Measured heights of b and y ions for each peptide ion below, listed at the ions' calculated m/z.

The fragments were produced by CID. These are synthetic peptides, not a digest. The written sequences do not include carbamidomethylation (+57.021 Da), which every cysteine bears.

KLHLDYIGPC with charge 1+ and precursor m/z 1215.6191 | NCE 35
883.504 : 100.0 "b7"; 940.525 : 59.0 "b8"; 974.440 : 23.0 "y8"; 770.420 : 21.0 "b6"
607.356 : 16.0 "b5"; 1087.524 : 8.0 "y9"; 1037.578 : 6.0 "b9"; 492.329 : 4.0 "b4"
837.381 : 3.0 "y7"; 724.297 : 2.0 "y6"; 609.270 : 1.0 "y5"

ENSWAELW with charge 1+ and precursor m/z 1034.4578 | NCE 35
830.368 : 100.0 "b7"; 717.284 : 22.5 "b6"; 517.204 : 12.7 "b4"; 588.241 : 11.3 "b5"
518.261 : 8.5 "y4"; 704.340 : 4.2 "y5"; 791.372 : 4.2 "y6"; 331.125 : 2.8 "b3"

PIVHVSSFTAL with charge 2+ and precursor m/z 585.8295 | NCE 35
520.282 : 100.0 "b10++"; 484.764 : 56.4 "b9++"; 968.520 : 38.5 "b9"; 867.472 : 25.6 "b8"
546.340 : 24.4 "b5"; 1039.557 : 16.7 "b10"; 633.372 : 14.1 "b6"; 203.139 : 10.3 "y2"
720.404 : 9.0 "b7"; 304.187 : 7.7 "y3"; 447.271 : 7.7 "b4"; 538.287 : 7.7 "y5"
625.319 : 7.7 "y6"; 310.213 : 6.4 "b3"; 960.515 : 6.4 "y9"; 451.255 : 5.1 "y4"
434.240 : 3.8 "b8++"; 724.388 : 3.8 "y7"; 861.446 : 3.8 "y8"; 211.144 : 2.6 "b2"
537.303 : 2.6 "y10++"

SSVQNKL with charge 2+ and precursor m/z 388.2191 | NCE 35
601.367 : 100.0 "y5"; 502.298 : 96.0 "y4"; 644.336 : 70.0 "b6"; 374.240 : 66.0 "y3"
301.187 : 65.0 "y5++"; 175.071 : 37.0 "b2"; 132.102 : 33.0 "y1"; 322.672 : 31.0 "b6++"
516.241 : 31.0 "b5"; 344.703 : 29.0 "y6++"; 274.140 : 19.0 "b3"; 402.198 : 16.0 "b4"
260.197 : 12.0 "y2"; 688.399 : 6.0 "y6"

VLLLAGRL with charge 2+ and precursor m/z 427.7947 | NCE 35
642.430 : 100.0 "y6"; 213.160 : 51.0 "b2"; 416.262 : 51.0 "y4"; 529.346 : 50.0 "y5"
326.244 : 42.0 "b3"; 345.224 : 42.0 "y3"; 362.247 : 38.0 "b7++"; 510.365 : 27.0 "b5"
723.488 : 19.0 "b7"; 439.328 : 15.0 "b4"; 321.719 : 13.0 "y6++"; 132.102 : 6.0 "y1"
378.261 : 4.0 "y7++"; 755.514 : 3.0 "y7"; 288.203 : 2.0 "y2"; 567.386 : 2.0 "b6"

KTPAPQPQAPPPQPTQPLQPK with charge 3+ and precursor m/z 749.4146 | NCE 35
664.372 : 100.0 "y12++"; 919.500 : 80.2 "b9"; 908.520 : 49.4 "y8"; 669.862 : 19.8 "b13++"
812.446 : 19.8 "y15++"; 1009.047 : 17.3 "y19++"; 454.764 : 16.1 "y8++"; 925.002 : 16.1 "y17++"
615.846 : 14.8 "y11++"; 699.891 : 14.8 "y13++"; 1002.039 : 14.8 "b19++"; 1133.631 : 13.6 "y10"
582.361 : 9.9 "y5"; 557.306 : 8.6 "b11++"; 623.351 : 8.6 "b6"; 508.780 : 7.4 "b10++"
567.319 : 7.4 "y10++"; 832.941 : 7.4 "b16++"; 1016.552 : 7.4 "b10"; 1230.684 : 7.4 "y11"
1338.716 : 7.4 "b13"; 848.462 : 6.2 "b8"; 605.833 : 4.9 "b12++"; 1327.737 : 4.9 "y12"
718.388 : 3.7 "b14++"; 244.166 : 2.5 "y2"; 398.240 : 2.5 "b4"; 460.253 : 2.5 "b9++"
495.293 : 2.5 "b5"; 710.420 : 2.5 "y6"; 720.404 : 2.5 "b7"; 811.467 : 2.5 "y7"
938.010 : 2.5 "b18++"; 1036.579 : 2.5 "y9"; 1113.605 : 2.5 "b11"; 768.912 : 1.2 "b15++"

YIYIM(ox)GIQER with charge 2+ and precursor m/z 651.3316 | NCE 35
513.258 : 100.0 "y8++"; 1025.508 : 84.0 "y8"; 749.361 : 58.0 "y6"; 602.326 : 50.0 "y5"
862.445 : 38.0 "y7"; 432.220 : 28.0 "y3"; 440.218 : 25.0 "b3"; 277.155 : 23.0 "b2"
700.337 : 19.0 "b5"; 870.443 : 15.0 "b7"; 553.302 : 10.0 "b4"; 304.162 : 7.0 "y2"
998.502 : 7.0 "b8"; 545.304 : 4.0 "y4"; 569.800 : 4.0 "y9++"; 757.359 : 4.0 "b6"
1127.544 : 4.0 "b9"; 375.184 : 3.0 "y6++"

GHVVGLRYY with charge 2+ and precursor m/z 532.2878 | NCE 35
770.420 : 100.0 "y6"; 294.156 : 72.0 "b3"; 671.351 : 62.0 "y5"; 869.488 : 60.0 "y7"
195.088 : 51.0 "b2"; 393.224 : 23.0 "b4"; 441.751 : 21.0 "b8++"; 501.246 : 12.0 "y3"
719.431 : 11.0 "b7"; 614.330 : 10.0 "y4"; 450.246 : 9.0 "b5"; 360.219 : 8.0 "b7++"
563.330 : 8.0 "b6"; 345.145 : 7.0 "y2"; 503.777 : 6.0 "y8++"; 882.494 : 3.0 "b8"
182.081 : 1.0 "y1"

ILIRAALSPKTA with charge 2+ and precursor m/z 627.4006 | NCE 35
838.551 : 100.0 "b8"; 582.877 : 93.0 "b11++"; 751.519 : 43.0 "b7"; 1063.699 : 21.0 "b10"
416.250 : 18.0 "y4"; 503.282 : 11.0 "y5"; 532.353 : 6.0 "b10++"; 638.435 : 6.0 "b6"
468.305 : 4.0 "b9++"; 514.317 : 4.0 "y10++"; 227.175 : 3.0 "b2"; 319.198 : 3.0 "y3"
376.263 : 3.0 "b7++"; 496.361 : 3.0 "b4"; 191.103 : 2.0 "y2"; 567.398 : 2.0 "b5"
616.366 : 2.0 "y6"; 758.441 : 2.0 "y8"; 935.604 : 2.0 "b9"; 1027.626 : 2.0 "y10"
570.859 : 1.0 "y11++"; 687.404 : 1.0 "y7"